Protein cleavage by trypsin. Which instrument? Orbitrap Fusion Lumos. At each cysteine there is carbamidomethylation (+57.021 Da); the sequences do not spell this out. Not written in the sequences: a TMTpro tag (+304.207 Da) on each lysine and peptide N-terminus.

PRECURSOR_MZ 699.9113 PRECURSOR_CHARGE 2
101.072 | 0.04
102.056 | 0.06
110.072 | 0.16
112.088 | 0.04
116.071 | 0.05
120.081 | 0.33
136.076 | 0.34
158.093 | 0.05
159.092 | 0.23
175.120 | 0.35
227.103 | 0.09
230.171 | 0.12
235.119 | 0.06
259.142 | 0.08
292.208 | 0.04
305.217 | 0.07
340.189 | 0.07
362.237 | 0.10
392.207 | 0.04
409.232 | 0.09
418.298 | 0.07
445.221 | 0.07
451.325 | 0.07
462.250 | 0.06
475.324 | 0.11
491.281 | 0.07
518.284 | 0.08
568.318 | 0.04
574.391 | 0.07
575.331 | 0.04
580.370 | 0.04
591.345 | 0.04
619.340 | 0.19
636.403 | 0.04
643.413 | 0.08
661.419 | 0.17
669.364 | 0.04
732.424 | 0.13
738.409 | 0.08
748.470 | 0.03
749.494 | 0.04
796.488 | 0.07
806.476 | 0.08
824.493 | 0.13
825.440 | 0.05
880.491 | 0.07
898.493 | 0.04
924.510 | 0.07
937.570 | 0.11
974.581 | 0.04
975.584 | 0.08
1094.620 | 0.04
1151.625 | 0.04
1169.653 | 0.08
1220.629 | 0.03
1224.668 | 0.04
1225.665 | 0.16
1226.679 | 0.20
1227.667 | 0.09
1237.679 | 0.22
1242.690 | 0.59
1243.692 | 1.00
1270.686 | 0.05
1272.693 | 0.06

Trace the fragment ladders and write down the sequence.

Precursor at m/z 699.9113 and 2+, hence neutral mass 1397.808 Da.

The y-ion series, read from the C-terminus, with a start of 19.018 (water plus a proton):
y1 175.120: +156.102 = R
y3 462.250: +287.130 = a gap that could be M + R, or T + W
y4 575.331: +113.081 = L/I
y6 825.440: +250.109 = a gap that could be S + Y
y7 924.510: +99.070 = V
Between the last y ion and the whole peptide (MH+): 474.31 = a gap that could be A + V, or G + L/I, after taking off the terminal +304.21

b ions in order from the N-terminus, measured from a proton (1.007):
b1 362.237: +361.230 = G with the terminal +304.21
b2 475.324: +113.087 = L/I
b3 574.391: +99.067 = V
b4 661.419: +87.028 = S
b5 824.493: +163.074 = Y
b6 937.570: +113.077 = L/I
Final b -> MH+ less water: 443.23 = an unresolved gap

Result: GLVSYL<287.130>R, incomplete where a mass is shown. Each L may be isoleucine.

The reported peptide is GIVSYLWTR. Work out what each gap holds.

The gap of 287.130 is WT, calculated 287.127.
The whole peptide comes to 1397.799 Da, against 1397.808 measured.

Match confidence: firm, 99%
Explained peaks: 175.120: y1+, 462.250: y3+, 575.331: y4+, 825.440: y6+, 924.510: y7+, 362.237: b1+, 475.324: b2+, 574.391: b3+, 661.419: b4+, 824.493: b5+, 937.570: b6+, 158.093: y1-NH3+, 259.142: y2-NH3+, 445.221: y3-NH3+, 643.413: b4-H2O+, 806.476: b5-H2O+, 796.488: a5+, 112.088: Imm-R-NH3, 136.076: Imm-Y, 159.092: Imm-W, 305.217: intact tag
Probably mixed in: GEQLFLEPELIIPHR/3 at m/z 699.07, with 409.232: y3+, 491.281: b2+, 619.340: b3+, 732.424: b4+, 974.581: y8+